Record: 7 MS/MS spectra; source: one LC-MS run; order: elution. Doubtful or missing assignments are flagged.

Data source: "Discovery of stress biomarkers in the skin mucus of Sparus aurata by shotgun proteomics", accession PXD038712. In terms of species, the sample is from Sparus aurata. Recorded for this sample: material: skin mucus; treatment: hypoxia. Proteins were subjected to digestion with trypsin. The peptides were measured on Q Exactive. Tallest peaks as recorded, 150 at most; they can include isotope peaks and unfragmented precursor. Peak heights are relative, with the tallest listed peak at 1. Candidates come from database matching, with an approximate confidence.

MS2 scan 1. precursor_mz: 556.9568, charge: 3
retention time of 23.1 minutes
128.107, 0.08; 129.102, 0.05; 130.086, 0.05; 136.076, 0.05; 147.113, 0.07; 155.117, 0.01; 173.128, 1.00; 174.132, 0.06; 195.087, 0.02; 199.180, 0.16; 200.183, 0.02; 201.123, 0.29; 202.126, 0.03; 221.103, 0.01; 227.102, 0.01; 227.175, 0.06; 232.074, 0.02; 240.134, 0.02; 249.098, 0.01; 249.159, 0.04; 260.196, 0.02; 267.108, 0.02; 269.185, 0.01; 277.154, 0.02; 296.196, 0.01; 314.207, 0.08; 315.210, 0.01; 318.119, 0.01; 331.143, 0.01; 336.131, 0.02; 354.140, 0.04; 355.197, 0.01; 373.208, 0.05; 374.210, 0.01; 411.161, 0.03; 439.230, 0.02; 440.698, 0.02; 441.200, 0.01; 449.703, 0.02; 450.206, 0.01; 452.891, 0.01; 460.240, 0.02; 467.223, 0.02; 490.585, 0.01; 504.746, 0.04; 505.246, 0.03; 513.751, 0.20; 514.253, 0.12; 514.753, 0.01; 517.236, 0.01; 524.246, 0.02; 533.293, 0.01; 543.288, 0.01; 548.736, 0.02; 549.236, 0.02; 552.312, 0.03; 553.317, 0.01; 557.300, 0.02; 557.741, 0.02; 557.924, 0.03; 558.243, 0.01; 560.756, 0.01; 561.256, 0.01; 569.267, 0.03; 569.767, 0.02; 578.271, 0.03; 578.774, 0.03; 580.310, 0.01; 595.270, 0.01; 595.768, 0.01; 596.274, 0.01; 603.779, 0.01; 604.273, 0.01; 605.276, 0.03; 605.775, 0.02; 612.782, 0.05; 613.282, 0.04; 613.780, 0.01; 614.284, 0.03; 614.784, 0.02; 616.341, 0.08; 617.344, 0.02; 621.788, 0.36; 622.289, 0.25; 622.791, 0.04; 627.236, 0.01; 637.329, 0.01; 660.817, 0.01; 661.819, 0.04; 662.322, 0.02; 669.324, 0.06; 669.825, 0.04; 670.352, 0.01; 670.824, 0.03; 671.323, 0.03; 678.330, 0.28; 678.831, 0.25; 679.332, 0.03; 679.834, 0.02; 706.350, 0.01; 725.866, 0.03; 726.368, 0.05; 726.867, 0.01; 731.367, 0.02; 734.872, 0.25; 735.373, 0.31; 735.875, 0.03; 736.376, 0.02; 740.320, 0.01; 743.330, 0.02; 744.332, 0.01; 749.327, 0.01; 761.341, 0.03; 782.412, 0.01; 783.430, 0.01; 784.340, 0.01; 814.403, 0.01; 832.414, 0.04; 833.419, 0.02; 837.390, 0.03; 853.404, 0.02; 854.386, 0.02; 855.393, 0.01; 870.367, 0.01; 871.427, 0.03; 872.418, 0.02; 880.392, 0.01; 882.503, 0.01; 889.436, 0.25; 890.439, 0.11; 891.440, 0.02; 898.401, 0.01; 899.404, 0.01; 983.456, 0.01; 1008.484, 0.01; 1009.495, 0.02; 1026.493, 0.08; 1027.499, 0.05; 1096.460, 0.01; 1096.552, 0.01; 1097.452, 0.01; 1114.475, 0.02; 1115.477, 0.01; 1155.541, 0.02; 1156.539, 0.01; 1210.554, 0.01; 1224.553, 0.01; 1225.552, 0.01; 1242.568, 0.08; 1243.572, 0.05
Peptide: SIIISEHGTDRSPEK
Probability correct: 99%
Mods: none | Monoisotopic mass: 1667.8479 Da | Intensity explained: 80% | Precursor neutral mass: 1667.849 Da
Assigned peaks: 147.113 [y1], 373.208 [y3], 460.240 [y4], 616.341 [y5], 731.367 [y6], 832.414 [y7], 889.436 [y8], 1026.493 [y9], 513.751 [y9²⁺], 1155.541 [y10], 578.271 [y10²⁺], 1242.568 [y11], 621.788 [y11²⁺], 678.330 [y12²⁺], 734.872 [y13²⁺], 201.123 [b2], 314.207 [b3], 129.102 [y1-H2O], 130.086 [y1-NH3], 355.197 [y3-H2O], 814.403 [y7-H2O], 871.427 [y8-H2O], 1008.484 [y9-H2O], 504.746 [y9-H2O²⁺], 569.267 [y10-H2O²⁺], 1224.553 [y11-H2O], 612.782 [y11-H2O²⁺], 669.324 [y12-H2O²⁺], 725.866 [y13-H2O²⁺], 782.412 [y14-H2O²⁺], 296.196 [b3-H2O], 173.128 [a2], 195.087 [int HG], 199.180 [int II-CO], 227.102 [int PE], 227.175 [int II], 249.098 [int EH-H2O], 267.108 [int EH], 336.131 [int SEH-H2O], 354.140 [int SEH], 411.161 [int SEHG], 467.223 [int ISEH], 174.132 [a2 13C], 200.183 [int II-CO 13C], 202.126 [b2 13C], 315.210 [b3 13C], 374.210 [y3 13C], 505.246 [y9-H2O²⁺ 13C], 514.253 [y9²⁺ 13C], 514.753 [y9²⁺ 13C2], 569.767 [y10-H2O²⁺ 13C], 578.774 [y10²⁺ 13C], 613.282 [y11-H2O²⁺ 13C], 613.780 [y11-H2O²⁺ 13C2], 617.344 [y5 13C], 622.289 [y11²⁺ 13C], 622.791 [y11²⁺ 13C2], 669.825 [y12-H2O²⁺ 13C], 678.831 [y12²⁺ 13C], 679.332 [y12²⁺ 13C2], 679.834 [y12²⁺ 13C3], 735.373 [y13²⁺ 13C], 735.875 [y13²⁺ 13C2], 736.376 [y13²⁺ 13C3], 833.419 [y7 13C], 890.439 [y8 13C], 891.440 [y8 13C2], 1027.499 [y9 13C], 1156.539 [y10 13C], 1225.552 [y11-H2O 13C], 1243.572 [y11 13C]

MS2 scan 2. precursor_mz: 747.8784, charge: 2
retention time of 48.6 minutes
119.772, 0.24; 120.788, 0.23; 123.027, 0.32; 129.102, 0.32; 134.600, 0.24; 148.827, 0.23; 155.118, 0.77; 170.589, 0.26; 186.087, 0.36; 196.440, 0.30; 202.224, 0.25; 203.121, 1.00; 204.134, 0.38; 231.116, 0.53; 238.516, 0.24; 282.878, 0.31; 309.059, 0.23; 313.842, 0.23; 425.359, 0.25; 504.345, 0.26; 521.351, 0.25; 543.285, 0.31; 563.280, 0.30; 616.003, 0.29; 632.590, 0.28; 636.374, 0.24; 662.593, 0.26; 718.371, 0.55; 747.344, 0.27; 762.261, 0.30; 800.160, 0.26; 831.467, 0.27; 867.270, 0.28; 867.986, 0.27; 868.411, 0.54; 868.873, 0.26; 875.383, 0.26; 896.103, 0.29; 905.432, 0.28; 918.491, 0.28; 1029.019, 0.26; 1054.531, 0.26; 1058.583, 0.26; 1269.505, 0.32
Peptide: VMGSTTSINTLGEGK
Probability correct: 90%
Mods: none | Monoisotopic mass: 1493.7396 Da | Intensity explained: 22% | Precursor neutral mass: 1493.742 Da
Assigned peaks: 204.134 [y2], 718.371 [y7], 918.491 [y9], 231.116 [b2], 129.102 [y1-H2O], 203.121 [a2]

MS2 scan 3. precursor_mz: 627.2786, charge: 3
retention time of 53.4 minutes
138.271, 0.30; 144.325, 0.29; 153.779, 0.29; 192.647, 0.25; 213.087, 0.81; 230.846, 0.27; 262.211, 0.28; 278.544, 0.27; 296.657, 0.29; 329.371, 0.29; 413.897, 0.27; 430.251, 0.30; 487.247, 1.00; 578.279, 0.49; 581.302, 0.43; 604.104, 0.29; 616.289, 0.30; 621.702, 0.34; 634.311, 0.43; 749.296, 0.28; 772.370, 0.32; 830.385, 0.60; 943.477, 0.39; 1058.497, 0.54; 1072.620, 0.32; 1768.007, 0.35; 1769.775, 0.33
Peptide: RGC[Carbamidomethyl]LFEDNC[Carbamidomethyl]FPAEHK
Probability correct: 60%
Precursor neutral mass: 1878.814 Da
Assigned peaks: 581.302 [y5], 487.247 [b4], 634.311 [b5]

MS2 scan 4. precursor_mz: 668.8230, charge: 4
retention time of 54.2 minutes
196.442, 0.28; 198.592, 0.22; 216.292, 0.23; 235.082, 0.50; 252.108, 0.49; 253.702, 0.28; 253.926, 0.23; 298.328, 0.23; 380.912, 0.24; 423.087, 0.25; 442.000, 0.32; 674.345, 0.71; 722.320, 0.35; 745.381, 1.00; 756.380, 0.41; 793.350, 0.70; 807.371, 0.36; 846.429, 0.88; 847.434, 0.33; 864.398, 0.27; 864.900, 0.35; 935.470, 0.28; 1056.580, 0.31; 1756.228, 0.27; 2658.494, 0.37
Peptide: NHGGPTDAERHVGDLGNVTAGADNVAK
Probability correct: 90%
Mods: none | Monoisotopic mass: 2671.2699 Da | Intensity explained: 53% | Precursor neutral mass: 2671.263 Da
Assigned peaks: 674.345 [y7], 745.381 [y8], 846.429 [y9], 252.108 [b2], 722.320 [b14²⁺], 807.371 [b16²⁺], 864.398 [b17²⁺], 235.082 [b2-NH3], 847.434 [y9 13C], 864.900 [b17²⁺ 13C]

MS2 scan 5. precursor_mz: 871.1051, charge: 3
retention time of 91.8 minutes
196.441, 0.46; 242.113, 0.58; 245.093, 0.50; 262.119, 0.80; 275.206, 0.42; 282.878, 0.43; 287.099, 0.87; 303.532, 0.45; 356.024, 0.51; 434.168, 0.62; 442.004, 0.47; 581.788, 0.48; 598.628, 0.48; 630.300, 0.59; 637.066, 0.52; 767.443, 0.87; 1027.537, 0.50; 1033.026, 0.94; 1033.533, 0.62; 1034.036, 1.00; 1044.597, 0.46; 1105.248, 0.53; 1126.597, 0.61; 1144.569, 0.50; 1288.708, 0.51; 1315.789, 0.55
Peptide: NGDFLPTRLQAQQDAVNIVC[Carbamidomethyl]HSK
Probability correct: 60%
Precursor neutral mass: 2610.293 Da
Assigned peaks: 630.300 [y5], 1027.537 [y9], 287.099 [b3], 434.168 [b4]

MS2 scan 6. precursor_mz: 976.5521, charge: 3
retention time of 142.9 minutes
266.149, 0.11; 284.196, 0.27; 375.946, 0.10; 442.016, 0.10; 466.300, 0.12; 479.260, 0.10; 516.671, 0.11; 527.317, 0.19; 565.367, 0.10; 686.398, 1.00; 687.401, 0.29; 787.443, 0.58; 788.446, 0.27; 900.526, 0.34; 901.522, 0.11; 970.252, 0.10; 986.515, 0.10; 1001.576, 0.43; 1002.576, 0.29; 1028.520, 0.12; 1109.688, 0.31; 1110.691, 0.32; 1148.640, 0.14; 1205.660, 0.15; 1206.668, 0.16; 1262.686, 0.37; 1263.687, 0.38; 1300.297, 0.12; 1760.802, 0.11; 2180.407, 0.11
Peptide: AVLVSLKPSTLPSVC[Carbamidomethyl]LGGFTITPPAVFR
Probability correct: 90%
Mods: carbamidomethylation on C15 | Monoisotopic mass: 2926.6354 Da | Intensity explained: 80% | Precursor neutral mass: 2926.634 Da
Assigned peaks: 686.398 [y6], 787.443 [y7], 900.526 [y8], 1001.576 [y9], 1148.640 [y10], 1205.660 [y11], 1262.686 [y12], 284.196 [b3], 1109.688 [b11], 565.367 [b6-H2O], 266.149 [int PPA], 687.401 [y6 13C], 788.446 [y7 13C], 901.522 [y8 13C], 1002.576 [y9 13C], 1110.691 [b11 13C], 1206.668 [y11 13C], 1263.687 [y12 13C]

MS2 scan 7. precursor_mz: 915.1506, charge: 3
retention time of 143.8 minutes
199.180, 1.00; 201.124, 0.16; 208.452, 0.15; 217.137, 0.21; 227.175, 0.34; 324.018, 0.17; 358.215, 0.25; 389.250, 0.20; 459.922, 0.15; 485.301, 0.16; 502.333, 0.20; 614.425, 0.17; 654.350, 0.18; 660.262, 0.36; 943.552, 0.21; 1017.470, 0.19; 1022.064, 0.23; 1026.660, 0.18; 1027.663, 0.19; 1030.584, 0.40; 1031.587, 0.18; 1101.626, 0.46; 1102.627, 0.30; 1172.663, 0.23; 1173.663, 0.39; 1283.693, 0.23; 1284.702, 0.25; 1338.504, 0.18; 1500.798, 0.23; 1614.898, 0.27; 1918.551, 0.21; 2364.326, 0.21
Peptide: LIDNDMALMLLEAQAASGGIVDLNKK
Probability correct: 90%
Mods: none | Monoisotopic mass: 2742.4296 Da | Intensity explained: 59% | Precursor neutral mass: 2742.430 Da
Assigned peaks: 389.250 [y3], 502.333 [y4], 943.552 [y9], 1030.584 [y10], 1101.626 [y11], 1172.663 [y12], 1500.798 [y15], 227.175 [b2], 1017.470 [b9], 485.301 [y4-NH3], 1283.693 [y13-NH3], 199.180 [a2], 358.215 [int LML], 1031.587 [y10 13C], 1102.627 [y11 13C], 1284.702 [y13-NH3 13C]